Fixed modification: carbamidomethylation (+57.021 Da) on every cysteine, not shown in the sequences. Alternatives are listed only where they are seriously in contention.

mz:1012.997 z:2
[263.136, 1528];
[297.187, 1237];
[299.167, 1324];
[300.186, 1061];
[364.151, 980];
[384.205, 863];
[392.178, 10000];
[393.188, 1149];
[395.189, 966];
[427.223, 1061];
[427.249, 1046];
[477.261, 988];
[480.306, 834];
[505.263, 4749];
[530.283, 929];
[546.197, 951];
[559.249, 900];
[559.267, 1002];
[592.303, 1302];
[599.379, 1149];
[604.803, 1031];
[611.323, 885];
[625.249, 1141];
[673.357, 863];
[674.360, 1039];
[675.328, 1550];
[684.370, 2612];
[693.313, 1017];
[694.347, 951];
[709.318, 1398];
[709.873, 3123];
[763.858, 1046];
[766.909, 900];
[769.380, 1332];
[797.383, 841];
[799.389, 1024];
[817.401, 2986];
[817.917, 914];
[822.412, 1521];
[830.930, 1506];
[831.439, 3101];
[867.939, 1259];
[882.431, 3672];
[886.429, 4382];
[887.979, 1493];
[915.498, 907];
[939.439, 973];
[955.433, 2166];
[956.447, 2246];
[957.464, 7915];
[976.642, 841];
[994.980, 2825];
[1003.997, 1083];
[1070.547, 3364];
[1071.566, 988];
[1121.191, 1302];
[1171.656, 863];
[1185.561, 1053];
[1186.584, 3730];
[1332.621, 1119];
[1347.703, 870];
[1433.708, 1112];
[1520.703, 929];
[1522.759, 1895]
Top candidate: YVELSTFDIASDAFATFK
Match confidence: 0.99
Modifications: none
Elemental formula: C95H137N19O30
Calculated mass: 2023.9779 Da
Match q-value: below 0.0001
Protein match: Calcium-binding protein 39-like (CAB39L, Q9H9S4)
Residues: 171-188
Protein's organism: Homo sapiens
Measured neutral mass: 2023.979 Da
Assignments: 263.136: b2, 392.178: b3, 505.263: b4, 592.303: b5, 675.328: b6-H2O, 684.370: y6, 799.389: y7, 817.401: y15++, 822.412: b7-H2O, 886.429: y8, 939.439: y9-H2O, 955.433: b8, 957.464: y9, 1003.997: prec-H2O++, 1070.547: y10, 1185.561: y11, 1332.621: y12, 1433.708: y13, 1520.703: y14

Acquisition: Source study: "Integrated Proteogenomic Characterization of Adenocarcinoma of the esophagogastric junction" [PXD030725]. organism=Homo sapiens. The sample: material: esophagogastric junction tissue. Digestion was done with trypsin. Spectra were acquired on autoflex.